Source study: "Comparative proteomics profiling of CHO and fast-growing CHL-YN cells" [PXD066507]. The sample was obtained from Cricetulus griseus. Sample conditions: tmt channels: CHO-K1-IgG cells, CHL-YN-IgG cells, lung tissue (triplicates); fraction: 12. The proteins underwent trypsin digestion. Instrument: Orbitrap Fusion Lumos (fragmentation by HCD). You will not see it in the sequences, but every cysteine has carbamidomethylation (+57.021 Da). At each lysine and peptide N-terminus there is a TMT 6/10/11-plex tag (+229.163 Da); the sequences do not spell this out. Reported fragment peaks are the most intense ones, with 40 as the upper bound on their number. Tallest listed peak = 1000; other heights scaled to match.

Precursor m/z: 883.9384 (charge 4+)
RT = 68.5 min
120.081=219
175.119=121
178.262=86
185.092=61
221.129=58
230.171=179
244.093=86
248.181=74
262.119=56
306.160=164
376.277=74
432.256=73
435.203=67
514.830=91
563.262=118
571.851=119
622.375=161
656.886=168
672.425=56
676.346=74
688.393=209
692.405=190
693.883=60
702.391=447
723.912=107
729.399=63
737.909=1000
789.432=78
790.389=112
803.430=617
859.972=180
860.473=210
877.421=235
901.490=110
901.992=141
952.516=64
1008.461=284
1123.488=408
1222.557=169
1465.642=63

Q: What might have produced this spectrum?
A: LKEAQNTCAMLTTFNEVDMSNIQEMR (confident)

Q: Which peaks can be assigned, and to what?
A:
- y1, 175.119
- y2, 306.160
- y3, 435.203
- y4, 563.262
- y5, 676.346
- y6, 790.389
- y7, 877.421
- y8, 1008.461
- y9, 1123.488
- y10, 1222.557
- y12, 1465.642
- b5^2+, 514.830
- b6^2+, 571.851
- b7^2+, 622.375
- b8^2+, 702.391
- b9^2+, 737.909
- b10^2+, 803.430
- b11^2+, 859.972
- b8-NH3^2+, 693.883
- b9-NH3^2+, 729.399
- b12-H2O^2+, 901.490
- internal-NE, 244.093
- internal-FN, 262.119
- F immonium, 120.081
- whole tag, 230.171
- b11^2+ isotope, 860.473
- b12-H2O^2+ isotope, 901.992